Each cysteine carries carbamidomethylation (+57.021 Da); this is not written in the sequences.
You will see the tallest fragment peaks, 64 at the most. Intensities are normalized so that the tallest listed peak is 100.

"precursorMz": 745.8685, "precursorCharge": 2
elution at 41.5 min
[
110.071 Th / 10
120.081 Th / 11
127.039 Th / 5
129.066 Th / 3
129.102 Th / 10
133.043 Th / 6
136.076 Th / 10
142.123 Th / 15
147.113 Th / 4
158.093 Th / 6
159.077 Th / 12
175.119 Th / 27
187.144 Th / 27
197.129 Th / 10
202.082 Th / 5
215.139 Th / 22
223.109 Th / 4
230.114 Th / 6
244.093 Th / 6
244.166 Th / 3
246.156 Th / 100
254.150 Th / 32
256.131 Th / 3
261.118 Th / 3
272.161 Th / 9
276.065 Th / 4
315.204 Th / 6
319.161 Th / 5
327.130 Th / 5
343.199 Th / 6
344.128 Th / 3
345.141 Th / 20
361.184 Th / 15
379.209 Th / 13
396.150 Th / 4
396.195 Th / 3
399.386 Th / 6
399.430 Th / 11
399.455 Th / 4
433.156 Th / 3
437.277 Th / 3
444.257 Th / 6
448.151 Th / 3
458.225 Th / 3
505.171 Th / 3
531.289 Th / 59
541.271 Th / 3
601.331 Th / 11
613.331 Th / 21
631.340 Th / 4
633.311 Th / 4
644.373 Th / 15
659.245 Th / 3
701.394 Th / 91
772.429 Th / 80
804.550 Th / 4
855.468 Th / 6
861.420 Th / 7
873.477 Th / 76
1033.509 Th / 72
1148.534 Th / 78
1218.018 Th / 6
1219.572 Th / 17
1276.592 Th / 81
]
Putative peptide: ITGADCTAGLGIDAR (99%)
Formula: C60H103N19O23S; Theoretical neutral mass: 1489.7195 Da; Bonds covered: 12 of 14; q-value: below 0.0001; Source protein: Putative 4.1 G protein (A0A3Q0KRX1); Residues: 570-584; Taxon: Schistosoma mansoni
Annotated peaks: 129.066 (int. GA), 133.043 (imm C(cam)), 158.093 (y1-NH3), 159.077 (int. TG), 175.119 (y1), 187.144 (a2), 197.129 (b2-H2O), 215.139 (b2), 230.114 (int. TGA), 244.093 (int. GAD), 244.166 (a3), 246.156 (y2), 254.150 (b3-H2O), 272.161 (b3), 276.065 (int. DC), 315.204 (a4), 343.199 (b4), 345.141 (int. TGAD), 361.184 (y3), 448.151 (int. ADCT), 458.225 (b5), 531.289 (y5), 644.373 (y6), 701.394 (y7), 772.429 (y8), 855.468 (y9-H2O), 873.477 (y9), 1033.509 (y10), 1148.534 (y11), 1219.572 (y12), 1276.592 (y13)

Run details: Organism of origin: Schistosoma mansoni. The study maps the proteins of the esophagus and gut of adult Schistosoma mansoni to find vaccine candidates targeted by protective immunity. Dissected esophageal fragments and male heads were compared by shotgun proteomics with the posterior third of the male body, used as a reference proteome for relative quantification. Sample conditions: material: esophageal fragment; time: adult, 45 days after mouse infection. Enzymatic digestion was performed using trypsin.